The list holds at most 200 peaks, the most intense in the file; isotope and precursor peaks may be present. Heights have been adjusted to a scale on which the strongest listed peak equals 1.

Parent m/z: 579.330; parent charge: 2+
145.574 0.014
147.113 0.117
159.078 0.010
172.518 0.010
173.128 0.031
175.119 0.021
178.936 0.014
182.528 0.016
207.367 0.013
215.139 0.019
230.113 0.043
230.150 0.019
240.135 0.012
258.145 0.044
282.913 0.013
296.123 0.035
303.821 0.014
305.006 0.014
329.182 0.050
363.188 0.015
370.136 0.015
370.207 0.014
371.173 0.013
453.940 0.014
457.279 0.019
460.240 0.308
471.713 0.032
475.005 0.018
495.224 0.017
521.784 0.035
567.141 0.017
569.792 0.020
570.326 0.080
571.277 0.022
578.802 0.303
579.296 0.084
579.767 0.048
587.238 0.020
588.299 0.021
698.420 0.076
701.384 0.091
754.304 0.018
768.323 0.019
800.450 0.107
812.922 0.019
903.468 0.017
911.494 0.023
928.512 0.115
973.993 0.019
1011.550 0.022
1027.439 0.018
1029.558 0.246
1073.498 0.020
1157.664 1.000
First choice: KTQVLQPSEK
Confidence in the match: 99%
Competing matches: n/a
Mods: none; Formula: C50H88N14O17; Intensity explained: 41%; Bonds covered: 8 of 9; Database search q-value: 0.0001; Protein: Mitochondrial inner membrane m-AAA protease component AFG3L1 (Afg3l1, Q920A7); Neutral mass: 1156.645 Da
Fragment ions: 147.11 y_1+, 230.11 int(TQ), 230.15 b_2+, 258.15 y_2-H2O+, 329.18 int(TQV), 363.19 y_3+, 457.28 b_4+, 460.24 y_4+, 570.33 prec-H2O++, 571.28 y_5-NH3+, 588.30 y_5+, 698.42 b_6+, 701.38 y_6+, 800.45 y_7+, 928.51 y_8+, 1011.55 b_9+, 1029.56 y_9+

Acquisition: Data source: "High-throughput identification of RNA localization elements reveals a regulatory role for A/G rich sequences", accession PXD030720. Source species: Mus musculus. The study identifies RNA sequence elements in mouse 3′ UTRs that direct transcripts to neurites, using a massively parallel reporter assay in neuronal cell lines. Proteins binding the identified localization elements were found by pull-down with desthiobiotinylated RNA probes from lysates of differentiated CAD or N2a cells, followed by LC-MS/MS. The sample: material: RNA pull-down eluate from differentiated neuronal cell lysate; extract: desthiobiotinylated RNA affinity purification. The proteins were cleaved with trypsin. MS used: Q Exactive HF. These are deconvoluted peaks, so an ion of higher charge, the precursor included, can appear at its 1+ m/z.